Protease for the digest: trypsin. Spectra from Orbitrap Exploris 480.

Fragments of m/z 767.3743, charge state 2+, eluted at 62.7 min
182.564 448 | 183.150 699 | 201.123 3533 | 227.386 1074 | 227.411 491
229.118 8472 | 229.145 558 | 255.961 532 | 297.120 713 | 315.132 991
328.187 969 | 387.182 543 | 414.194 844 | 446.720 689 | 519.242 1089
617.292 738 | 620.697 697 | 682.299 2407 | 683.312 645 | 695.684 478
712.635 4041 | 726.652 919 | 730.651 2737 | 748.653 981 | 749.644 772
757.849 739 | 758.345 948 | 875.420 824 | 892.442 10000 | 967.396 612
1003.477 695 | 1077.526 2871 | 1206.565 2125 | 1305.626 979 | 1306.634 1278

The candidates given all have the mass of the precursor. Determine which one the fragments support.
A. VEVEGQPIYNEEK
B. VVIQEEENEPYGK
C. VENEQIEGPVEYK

The answer is A, VEVEGQPIYNEEK. Matching the b and y ions to the spectrum gives 9 for A, 0 for B and 2 for C.

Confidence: 99%
Marked peaks: {"892.442": "y7", "229.118": "b2", "201.123": "a2", "1077.526": "y9", "682.299": "y5", "1206.565": "y10", "1306.634": "y11 isotope", "519.242": "y4", "315.132": "internal EGQ", "1305.626": "y11", "328.187": "b3", "875.420": "y7-17", "617.292": "internal PIYNE", "297.120": "internal EGQ-18", "1003.477": "y8-17", "446.720": "y7^2+", "387.182": "y3-18"}